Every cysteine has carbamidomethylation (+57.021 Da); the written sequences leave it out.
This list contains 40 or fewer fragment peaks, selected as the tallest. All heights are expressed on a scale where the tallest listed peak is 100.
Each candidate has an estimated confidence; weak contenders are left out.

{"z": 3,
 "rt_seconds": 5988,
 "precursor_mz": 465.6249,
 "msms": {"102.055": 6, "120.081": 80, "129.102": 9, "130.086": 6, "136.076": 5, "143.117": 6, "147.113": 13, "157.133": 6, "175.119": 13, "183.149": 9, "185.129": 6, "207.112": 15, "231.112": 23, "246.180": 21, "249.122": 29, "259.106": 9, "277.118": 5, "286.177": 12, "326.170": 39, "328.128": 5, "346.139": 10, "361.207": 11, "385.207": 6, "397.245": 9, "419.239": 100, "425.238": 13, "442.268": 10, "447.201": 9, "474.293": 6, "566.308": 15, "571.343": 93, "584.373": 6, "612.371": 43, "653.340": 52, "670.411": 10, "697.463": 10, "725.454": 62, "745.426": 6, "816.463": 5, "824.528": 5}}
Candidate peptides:
1. KVDVIGLVPLDVK, 0.99
Formula: C65H115N15O18 | Calculated mass: 1393.8545 Da | Mass error: -1.1 ppm | Matched intensity: 47% | Bond coverage: 8 of 12 | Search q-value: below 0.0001 | Protein match: Substrate-binding component of ABC transporter (pRL80085, Q1M9D2) | Position in protein: 86-98 | Taxon: Rhizobium johnstonii | Residues whose order the peaks leave open: K1-V4, I5-G6
Assigned peaks: y5 = 571.343 | b7 = 725.454 | b6 = 612.371 | b3-NH3 = 326.170 | y2 = 246.180 | y1 = 147.113 | b4-NH3 = 425.238 | y5++ = 286.177 | y3 = 361.207 | a7 = 697.463 | y6 = 670.411 | b4 = 442.268 | y1-H2O = 129.102 | a6 = 584.373 | y4 = 474.293 | internal DVIG = 385.207 | y1-NH3 = 130.086 | b8 = 824.528

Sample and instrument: The proteins were cleaved with trypsin. How were the spectra acquired? On Orbitrap Exploris 480, using HCD.